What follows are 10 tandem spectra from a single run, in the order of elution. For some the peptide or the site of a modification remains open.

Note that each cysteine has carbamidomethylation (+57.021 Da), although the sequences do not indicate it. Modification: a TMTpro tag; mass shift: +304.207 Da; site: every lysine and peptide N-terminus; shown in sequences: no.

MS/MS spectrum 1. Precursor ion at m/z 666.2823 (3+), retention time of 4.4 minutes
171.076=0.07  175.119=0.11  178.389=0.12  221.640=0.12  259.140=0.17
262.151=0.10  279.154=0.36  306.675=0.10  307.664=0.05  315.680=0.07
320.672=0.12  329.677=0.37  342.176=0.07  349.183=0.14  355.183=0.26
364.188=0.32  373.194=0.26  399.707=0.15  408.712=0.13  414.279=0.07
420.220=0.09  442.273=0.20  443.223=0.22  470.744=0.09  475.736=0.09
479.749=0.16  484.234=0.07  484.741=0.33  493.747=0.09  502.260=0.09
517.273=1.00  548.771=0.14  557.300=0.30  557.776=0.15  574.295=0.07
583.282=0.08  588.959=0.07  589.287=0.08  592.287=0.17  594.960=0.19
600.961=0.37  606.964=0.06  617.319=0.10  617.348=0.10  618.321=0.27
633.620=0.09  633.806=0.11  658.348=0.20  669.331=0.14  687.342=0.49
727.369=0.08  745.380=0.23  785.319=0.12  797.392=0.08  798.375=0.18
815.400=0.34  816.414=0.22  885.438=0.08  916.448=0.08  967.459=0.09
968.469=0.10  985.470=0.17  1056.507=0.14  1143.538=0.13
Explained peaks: 175.119 [y1], 221.640 [b1^2], 259.140 [y5^2], 262.151 [y2], 279.154 [b2^2], 320.672 [b3-18^2], 329.677 [b3^2], 349.183 [y3], 364.188 [b4-18^2], 373.194 [b4^2], 399.707 [b5-18^2], 408.712 [b5^2], 414.279 [a1], 420.220 [y4], 442.273 [b1], 443.223 [b6-98^2], 493.747 [b7-98^2], 517.273 [y5], 557.300 [b2], 557.776 [b8-98^2], 618.321 [y6], 633.620 [prec-98^3], 658.348 [b3], 687.342 [y7-98], 727.369 [b4-18], 745.380 [b4], 785.319 [y7], 815.400 [y8-98], 816.414 [b5], 885.438 [b6-98], 916.448 [y9-98]
Peptide call: HDTSAS(ph)TQS(ph)TPASSR
Confidence: moderate, 80%
Could also be: HDTSAS(ph)TQST(ph)PASSR - very low, 20%
Localization is not certain.

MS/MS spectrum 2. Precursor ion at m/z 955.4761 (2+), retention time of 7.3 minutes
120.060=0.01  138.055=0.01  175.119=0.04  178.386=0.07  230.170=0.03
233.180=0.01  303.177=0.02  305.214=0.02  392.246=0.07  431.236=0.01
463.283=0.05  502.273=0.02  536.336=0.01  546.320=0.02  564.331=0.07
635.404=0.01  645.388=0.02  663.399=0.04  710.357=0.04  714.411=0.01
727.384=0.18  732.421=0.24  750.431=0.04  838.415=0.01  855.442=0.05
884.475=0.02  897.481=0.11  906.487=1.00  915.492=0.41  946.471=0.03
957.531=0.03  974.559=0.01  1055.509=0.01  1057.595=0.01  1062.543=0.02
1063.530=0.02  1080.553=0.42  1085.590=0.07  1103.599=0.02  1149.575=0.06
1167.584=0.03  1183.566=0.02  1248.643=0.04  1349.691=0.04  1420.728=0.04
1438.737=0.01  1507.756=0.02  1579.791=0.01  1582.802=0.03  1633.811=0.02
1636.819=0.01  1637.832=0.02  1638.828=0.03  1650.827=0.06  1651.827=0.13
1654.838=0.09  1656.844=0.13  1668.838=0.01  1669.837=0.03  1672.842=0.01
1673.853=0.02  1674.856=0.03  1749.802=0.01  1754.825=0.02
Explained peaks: 175.119 [y1], 303.177 [y2], 305.214 [cleaved tag], 392.246 [b1], 431.236 [y3], 463.283 [b2], 502.273 [y4], 536.336 [a3], 546.320 [b3-18], 564.331 [b3], 635.404 [a4], 645.388 [b4-18], 663.399 [b4], 710.357 [y6-17], 727.384 [y6], 732.421 [b5-98], 838.415 [y7-17], 855.442 [y7], 906.487 [prec-98^2], 946.471 [prec-18^2], 957.531 [b7-98], 1055.509 [b7], 1063.530 [y9-17], 1080.553 [y9], 1085.590 [b8-98], 1149.575 [y10-98], 1183.566 [b8], 1248.643 [y11-98], 1349.691 [y12-98], 1420.728 [y13-98]
Peptide call: SATVS(ph)PQQPQAQQR
Confidence: very high, 99%
Could also be: -

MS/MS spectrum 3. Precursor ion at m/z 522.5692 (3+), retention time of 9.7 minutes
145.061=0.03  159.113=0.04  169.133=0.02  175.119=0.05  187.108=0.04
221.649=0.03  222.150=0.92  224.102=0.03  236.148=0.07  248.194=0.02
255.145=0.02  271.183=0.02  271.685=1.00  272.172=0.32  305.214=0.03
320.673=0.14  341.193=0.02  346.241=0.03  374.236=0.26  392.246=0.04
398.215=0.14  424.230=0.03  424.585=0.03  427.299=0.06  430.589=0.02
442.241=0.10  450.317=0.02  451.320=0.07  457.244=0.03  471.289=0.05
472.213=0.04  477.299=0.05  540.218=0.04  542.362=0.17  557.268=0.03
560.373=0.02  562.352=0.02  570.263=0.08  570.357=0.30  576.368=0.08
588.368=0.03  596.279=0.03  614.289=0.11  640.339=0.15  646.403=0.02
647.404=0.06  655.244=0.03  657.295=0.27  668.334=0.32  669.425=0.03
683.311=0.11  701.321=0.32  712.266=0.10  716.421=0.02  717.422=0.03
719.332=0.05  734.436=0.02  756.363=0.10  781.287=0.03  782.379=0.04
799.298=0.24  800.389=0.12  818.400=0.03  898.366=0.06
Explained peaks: 175.119 [y1], 255.145 [y2-17], 272.172 [y2], 305.214 [cleaved tag], 341.193 [y3-98], 442.241 [y4-98], 471.289 [b2-98], 472.213 [b1], 540.218 [y4], 557.268 [y5-98], 570.357 [b3-98], 614.289 [y6-98], 640.339 [a3], 655.244 [y5], 668.334 [b3], 669.425 [b4-98], 701.321 [y7-98], 712.266 [y6], 781.287 [y7-18], 799.298 [y7], 800.389 [y8-98], 898.366 [y8]
Peptide call: S(ph)PVVSGDTS(ph)PR
Confidence: high, 95%
Could also be: -

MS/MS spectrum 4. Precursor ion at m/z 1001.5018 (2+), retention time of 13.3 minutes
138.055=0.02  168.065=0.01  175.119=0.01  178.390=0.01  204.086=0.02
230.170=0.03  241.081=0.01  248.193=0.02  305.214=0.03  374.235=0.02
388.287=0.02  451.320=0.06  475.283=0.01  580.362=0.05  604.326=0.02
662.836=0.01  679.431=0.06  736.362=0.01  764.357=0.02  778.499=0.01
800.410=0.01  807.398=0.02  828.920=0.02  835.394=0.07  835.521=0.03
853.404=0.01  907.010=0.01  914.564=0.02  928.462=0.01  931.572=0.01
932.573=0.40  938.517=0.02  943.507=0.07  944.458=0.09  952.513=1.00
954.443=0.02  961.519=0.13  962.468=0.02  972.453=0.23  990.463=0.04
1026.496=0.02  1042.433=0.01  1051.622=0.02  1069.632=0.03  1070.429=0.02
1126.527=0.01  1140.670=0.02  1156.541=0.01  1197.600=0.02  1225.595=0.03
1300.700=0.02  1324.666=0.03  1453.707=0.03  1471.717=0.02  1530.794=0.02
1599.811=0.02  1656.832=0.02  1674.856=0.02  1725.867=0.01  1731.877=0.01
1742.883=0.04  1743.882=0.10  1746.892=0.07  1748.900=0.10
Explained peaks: 305.214 [cleaved tag], 451.320 [y1], 475.283 [b2-98], 580.362 [y2], 604.326 [b3-98], 662.836 [b10-98^2], 679.431 [y3], 764.357 [b4-98], 778.499 [y4], 835.394 [b5-98], 835.521 [y5], 914.564 [y6-18], 932.573 [y6], 952.513 [prec-98^2], 972.453 [b6-98], 1042.433 [a6], 1051.622 [y7-18], 1069.632 [y7], 1070.429 [b6], 1126.527 [b8-98], 1140.670 [y8], 1225.595 [b9-98], 1300.700 [y9], 1324.666 [b10-98], 1453.707 [b11-98], 1530.794 [y11]
Peptide call: S(ph)TECAHPGVVEK
Confidence: very high, 98%
Could also be: -

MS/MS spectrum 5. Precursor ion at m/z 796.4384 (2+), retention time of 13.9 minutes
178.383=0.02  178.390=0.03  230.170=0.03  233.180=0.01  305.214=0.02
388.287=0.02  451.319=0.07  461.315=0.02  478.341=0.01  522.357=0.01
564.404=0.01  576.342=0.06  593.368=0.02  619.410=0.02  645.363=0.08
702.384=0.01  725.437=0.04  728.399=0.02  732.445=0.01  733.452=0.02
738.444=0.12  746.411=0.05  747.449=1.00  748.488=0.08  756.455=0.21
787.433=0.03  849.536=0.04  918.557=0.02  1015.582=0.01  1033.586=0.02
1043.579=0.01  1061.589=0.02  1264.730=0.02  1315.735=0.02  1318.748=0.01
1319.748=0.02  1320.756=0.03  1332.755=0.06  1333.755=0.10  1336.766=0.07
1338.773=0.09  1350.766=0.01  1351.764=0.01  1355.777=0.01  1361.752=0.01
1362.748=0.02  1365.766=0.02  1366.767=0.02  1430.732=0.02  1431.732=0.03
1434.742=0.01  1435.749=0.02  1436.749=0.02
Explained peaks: 305.214 [cleaved tag], 451.319 [y1], 461.315 [b1], 564.404 [y2], 576.342 [b2], 645.363 [b3-98], 746.411 [b4-98], 747.449 [prec-98^2], 748.488 [y4], 787.433 [prec-18^2], 849.536 [y5], 918.557 [y6-98], 1033.586 [y7-98], 1043.579 [b7-98]
Peptide call: RDS(ph)TPSLK
Confidence: high, 95%
Could also be: RDST(ph)PSLK - very low, 5%
Localization is not certain.

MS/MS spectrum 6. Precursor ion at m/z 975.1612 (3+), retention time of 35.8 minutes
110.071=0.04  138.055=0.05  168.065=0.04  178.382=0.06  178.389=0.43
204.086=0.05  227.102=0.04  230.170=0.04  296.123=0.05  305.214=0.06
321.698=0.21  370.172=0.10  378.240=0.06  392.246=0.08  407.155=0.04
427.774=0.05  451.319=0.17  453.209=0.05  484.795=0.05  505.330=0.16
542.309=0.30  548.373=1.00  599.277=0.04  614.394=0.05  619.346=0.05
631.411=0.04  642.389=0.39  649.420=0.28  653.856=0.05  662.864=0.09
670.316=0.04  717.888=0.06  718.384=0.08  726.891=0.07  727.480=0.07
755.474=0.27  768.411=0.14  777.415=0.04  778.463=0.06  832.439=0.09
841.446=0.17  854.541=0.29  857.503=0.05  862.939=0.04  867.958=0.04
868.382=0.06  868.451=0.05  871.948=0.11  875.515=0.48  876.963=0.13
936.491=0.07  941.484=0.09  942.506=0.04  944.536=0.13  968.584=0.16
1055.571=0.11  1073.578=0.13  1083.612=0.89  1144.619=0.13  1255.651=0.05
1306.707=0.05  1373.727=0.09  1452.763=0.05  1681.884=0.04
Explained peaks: 110.071 [imm H], 227.102 [internal PE], 305.214 [cleaved tag], 321.698 [b3^2], 370.172 [internal PGSQ], 378.240 [b4^2], 392.246 [b1], 427.774 [b5^2], 451.319 [y1], 484.795 [b6^2], 505.330 [b2], 542.309 [b7^2], 548.373 [y2], 599.277 [internal PGSQTQ], 614.394 [a3], 619.346 [b9^2], 631.411 [y3-18], 642.389 [b3], 649.420 [y3], 653.856 [b10-18^2], 662.864 [b10^2], 717.888 [b11-18^2], 718.384 [b11-17^2], 726.891 [b11^2], 727.480 [a4], 755.474 [b4], 768.411 [b12-18^2], 777.415 [b12^2], 778.463 [y4], 832.439 [b13-18^2], 841.446 [b13^2], 854.541 [b5], 857.503 [y5-18], 867.958 [b14-18^2], 868.451 [b14-17^2], 871.948 [y14-98^2], 875.515 [y5], 876.963 [b14^2], 941.484 [b15^2], 942.506 [prec-98^3], 944.536 [y6-98], 968.584 [b6], 1073.578 [y7-98], 1083.612 [b7], 1144.619 [y8-98], 1306.707 [b10-18], 1373.727 [y10-98], 1452.763 [b11], 1681.884 [b13]
Peptide call: SIHIVNDPGSQTQAES(ph)PETPK
Confidence: very high, 99%
Could also be: -

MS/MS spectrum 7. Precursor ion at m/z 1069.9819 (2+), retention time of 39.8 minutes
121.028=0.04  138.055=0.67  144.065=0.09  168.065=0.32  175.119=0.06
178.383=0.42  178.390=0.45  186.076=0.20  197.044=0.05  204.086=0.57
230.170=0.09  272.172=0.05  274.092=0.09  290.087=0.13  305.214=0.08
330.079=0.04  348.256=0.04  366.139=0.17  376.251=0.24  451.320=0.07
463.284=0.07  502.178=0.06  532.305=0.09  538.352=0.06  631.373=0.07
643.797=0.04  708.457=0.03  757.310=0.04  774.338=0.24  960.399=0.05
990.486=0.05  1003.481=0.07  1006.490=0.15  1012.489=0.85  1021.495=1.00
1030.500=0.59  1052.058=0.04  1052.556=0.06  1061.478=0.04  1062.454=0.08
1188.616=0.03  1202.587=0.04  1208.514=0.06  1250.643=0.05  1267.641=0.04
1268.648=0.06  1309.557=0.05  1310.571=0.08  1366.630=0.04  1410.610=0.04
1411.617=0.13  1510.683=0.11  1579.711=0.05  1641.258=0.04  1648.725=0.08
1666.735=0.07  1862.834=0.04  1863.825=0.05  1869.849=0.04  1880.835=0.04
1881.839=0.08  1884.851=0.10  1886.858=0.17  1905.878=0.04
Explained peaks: 175.119 [y1], 272.172 [y2], 305.214 [cleaved tag], 348.256 [a1], 376.251 [b1], 463.284 [b2], 532.305 [b3-98], 631.373 [b4-98], 757.310 [y6-17], 774.338 [y6], 960.399 [y8], 1208.514 [y10], 1267.641 [b10-98], 1268.648 [b10-98+i], 1309.557 [y11], 1410.610 [y12]
Peptide call: ASS(ph)VTTFTGEPNMCPR
Confidence: high, 85%
Could also be: -

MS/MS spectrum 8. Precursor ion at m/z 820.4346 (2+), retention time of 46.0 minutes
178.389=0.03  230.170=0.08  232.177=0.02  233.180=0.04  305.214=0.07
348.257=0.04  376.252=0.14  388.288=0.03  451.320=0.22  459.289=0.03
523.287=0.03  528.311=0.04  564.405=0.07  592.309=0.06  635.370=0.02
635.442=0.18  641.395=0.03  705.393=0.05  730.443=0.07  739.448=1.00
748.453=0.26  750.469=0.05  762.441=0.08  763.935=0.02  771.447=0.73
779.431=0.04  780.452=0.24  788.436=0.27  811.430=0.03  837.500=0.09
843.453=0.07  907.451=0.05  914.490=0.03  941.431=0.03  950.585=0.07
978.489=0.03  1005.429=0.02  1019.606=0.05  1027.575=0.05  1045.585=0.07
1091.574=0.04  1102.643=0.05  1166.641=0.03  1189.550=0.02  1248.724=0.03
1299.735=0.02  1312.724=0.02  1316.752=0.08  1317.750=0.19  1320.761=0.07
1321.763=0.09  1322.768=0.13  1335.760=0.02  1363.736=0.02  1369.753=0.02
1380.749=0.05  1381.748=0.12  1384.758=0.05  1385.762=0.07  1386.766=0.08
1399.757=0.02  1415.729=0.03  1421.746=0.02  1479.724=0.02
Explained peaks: 305.214 [cleaved tag], 348.257 [a1], 376.252 [b1], 451.320 [y1], 459.289 [b2-64], 523.287 [b2], 564.405 [y2], 592.309 [b3-98], 635.442 [y3], 705.393 [b4-98], 750.469 [y4], 771.447 [prec-98^2], 788.436 [prec-64^2], 811.430 [prec-18^2], 837.500 [y5], 907.451 [b6-98], 941.431 [b6-64], 950.585 [y6], 978.489 [b7-98], 1005.429 [b6], 1019.606 [y7-98], 1091.574 [b8-98], 1166.641 [y8-98], 1189.550 [b8]
Peptide call: AM(ox)S(ph)LSDALK
Confidence: very high, 99%
Could also be: -

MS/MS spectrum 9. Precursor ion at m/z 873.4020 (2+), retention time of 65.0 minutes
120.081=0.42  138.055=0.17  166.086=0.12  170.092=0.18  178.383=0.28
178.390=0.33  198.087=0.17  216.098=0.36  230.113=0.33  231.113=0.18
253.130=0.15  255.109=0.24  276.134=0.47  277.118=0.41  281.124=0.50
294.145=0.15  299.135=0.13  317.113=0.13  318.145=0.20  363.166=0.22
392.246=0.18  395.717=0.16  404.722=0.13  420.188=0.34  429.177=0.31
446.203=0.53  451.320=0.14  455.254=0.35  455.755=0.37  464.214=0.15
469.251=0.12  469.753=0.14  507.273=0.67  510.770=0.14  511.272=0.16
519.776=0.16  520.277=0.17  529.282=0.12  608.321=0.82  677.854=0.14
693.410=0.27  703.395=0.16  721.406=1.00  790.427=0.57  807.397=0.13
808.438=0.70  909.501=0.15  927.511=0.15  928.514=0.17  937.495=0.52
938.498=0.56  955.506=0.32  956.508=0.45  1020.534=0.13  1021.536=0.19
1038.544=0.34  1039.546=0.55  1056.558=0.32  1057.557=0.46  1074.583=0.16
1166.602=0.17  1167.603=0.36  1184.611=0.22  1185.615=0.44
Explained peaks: 120.081 [imm F], 166.086 [y1], 230.113 [internal TQ], 276.134 [y2-18], 277.118 [y2-17], 294.145 [y2], 363.166 [y3-98], 392.246 [b1], 464.214 [y4-98], 507.273 [b2], 608.321 [b3], 693.410 [a4], 703.395 [b4-18], 721.406 [b4], 790.427 [b5-18], 808.438 [b5], 927.511 [a6], 928.514 [a6+i], 937.495 [b6-18], 938.498 [b6-18+i], 955.506 [b6], 1038.544 [b7-18], 1056.558 [b7], 1166.602 [b8-18], 1184.611 [b8]
Peptide call: SDTISFTQTS(ph)QF
Confidence: high, 85%
Could also be: SDTISFTQT(ph)SQF - very low, 10%
Localization is not certain.

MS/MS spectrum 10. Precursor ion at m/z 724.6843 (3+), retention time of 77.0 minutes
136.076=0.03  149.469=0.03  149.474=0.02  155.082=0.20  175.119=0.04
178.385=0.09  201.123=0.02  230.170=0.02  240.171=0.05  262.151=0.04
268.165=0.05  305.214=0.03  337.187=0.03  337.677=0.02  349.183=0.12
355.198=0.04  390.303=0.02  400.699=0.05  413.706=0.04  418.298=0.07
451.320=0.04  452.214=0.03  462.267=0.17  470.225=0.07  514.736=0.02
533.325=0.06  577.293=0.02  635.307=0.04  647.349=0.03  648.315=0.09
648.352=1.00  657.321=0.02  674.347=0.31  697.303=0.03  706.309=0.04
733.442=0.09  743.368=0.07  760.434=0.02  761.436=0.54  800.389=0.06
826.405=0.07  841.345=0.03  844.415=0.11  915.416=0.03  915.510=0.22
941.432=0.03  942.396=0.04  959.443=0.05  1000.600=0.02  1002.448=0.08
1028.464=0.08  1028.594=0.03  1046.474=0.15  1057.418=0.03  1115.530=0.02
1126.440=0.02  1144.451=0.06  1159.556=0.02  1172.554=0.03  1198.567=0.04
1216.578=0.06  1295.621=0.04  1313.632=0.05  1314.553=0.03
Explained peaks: 155.082 [internal PG], 175.119 [y1], 201.123 [internal LS], 262.151 [y2], 268.165 [internal IPG], 305.214 [cleaved tag], 337.677 [y6^2], 349.183 [y3], 355.198 [internal PGLS], 390.303 [a1], 418.298 [b1], 462.267 [y4], 470.225 [internal PGLSD], 533.325 [b2], 577.293 [y5], 648.352 [b3], 657.321 [y6-17], 674.347 [y6], 697.303 [y13-18^2], 706.309 [y13^2], 733.442 [a4], 743.368 [y7-98], 761.436 [b4], 841.345 [y7], 844.415 [y8-98], 915.510 [b6], 942.396 [y8], 959.443 [y9-98], 1000.600 [a7], 1028.594 [b7], 1046.474 [y10-98], 1057.418 [y9], 1126.440 [y10-18], 1144.451 [y10], 1159.556 [y11-98], 1216.578 [y12-98], 1313.632 [y13-98], 1314.553 [y12]
Peptide call: IDDIPGLSDTS(ph)PDLSSR
Confidence: very high, 99%
Could also be: -

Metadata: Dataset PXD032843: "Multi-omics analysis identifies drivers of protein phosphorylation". Derived from Mus musculus. Conditions of this sample: strain: Collaborative Cross strains (mixed in multiplex); material: kidney; treatment: fasted 6 hours; extract: Fe-NTA phosphopeptide enrichment; multiplexed samples: male and female mice of 58 Collaborative Cross strains plus pooled reference. Peptides were generated by digestion with trypsin. The fragmentation method was HCD.